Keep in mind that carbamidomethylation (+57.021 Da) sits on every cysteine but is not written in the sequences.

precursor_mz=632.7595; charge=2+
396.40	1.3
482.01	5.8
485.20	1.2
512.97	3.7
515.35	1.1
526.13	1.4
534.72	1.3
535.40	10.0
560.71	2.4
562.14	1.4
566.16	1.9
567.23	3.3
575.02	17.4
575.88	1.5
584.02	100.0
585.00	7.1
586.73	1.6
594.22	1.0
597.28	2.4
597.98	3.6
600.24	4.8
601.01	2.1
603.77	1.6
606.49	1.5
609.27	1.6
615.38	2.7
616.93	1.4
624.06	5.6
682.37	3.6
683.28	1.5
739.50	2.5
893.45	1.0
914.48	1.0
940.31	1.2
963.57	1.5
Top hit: not identified
Measured neutral mass: 1263.504 Da

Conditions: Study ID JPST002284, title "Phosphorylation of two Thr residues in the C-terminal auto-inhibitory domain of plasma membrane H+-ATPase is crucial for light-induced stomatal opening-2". Biological source: Arabidopsis thaliana. Sample conditions: material: guard cell protoplasts; extract: phosphopeptide enrichment (HAMMOC titania). The digestion used trypsin. Note that the instrument was LTQ Orbitrap. Fragments were measured at unit resolution, so match them within 0.5 m/z.